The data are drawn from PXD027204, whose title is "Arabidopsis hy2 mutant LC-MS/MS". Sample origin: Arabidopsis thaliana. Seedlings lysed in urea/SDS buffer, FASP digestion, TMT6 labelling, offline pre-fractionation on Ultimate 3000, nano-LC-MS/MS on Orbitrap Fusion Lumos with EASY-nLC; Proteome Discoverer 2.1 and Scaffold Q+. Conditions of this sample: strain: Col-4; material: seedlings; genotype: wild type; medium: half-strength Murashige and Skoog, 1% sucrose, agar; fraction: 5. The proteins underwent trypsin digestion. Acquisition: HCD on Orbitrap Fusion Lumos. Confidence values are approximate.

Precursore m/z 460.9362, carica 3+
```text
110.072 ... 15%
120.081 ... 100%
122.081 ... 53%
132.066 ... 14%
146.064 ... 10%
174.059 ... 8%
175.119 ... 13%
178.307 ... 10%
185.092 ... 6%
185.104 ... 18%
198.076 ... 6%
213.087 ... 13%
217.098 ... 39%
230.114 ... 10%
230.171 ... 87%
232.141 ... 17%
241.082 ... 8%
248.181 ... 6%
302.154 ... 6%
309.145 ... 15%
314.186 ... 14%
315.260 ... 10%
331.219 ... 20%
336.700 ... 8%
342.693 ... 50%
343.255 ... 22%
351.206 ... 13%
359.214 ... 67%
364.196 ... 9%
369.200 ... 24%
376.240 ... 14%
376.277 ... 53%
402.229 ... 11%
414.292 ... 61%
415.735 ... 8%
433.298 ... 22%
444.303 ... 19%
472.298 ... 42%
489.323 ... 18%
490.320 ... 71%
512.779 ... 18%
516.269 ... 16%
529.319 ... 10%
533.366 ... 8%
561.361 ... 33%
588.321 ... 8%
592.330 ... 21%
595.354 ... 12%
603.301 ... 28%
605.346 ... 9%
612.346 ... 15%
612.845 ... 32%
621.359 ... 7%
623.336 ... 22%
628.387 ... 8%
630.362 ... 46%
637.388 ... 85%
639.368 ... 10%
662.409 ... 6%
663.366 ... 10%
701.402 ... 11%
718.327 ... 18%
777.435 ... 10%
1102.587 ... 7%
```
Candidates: {"[+229.1629]-TFGGIDGAGK[+229.1629]": 0.80, "[+229.1629]-TPTVFDNK[+229.1629] isolated at M+1": 0.05}
Precursor neutral mass: 1379.787 Da
Peak identities for the leading candidate:
immonium F: 120.081
cleaved tag: 230.171
y1+: 376.277
y4+: 561.361
y2+: 433.298
b4+: 592.330
b1+: 331.219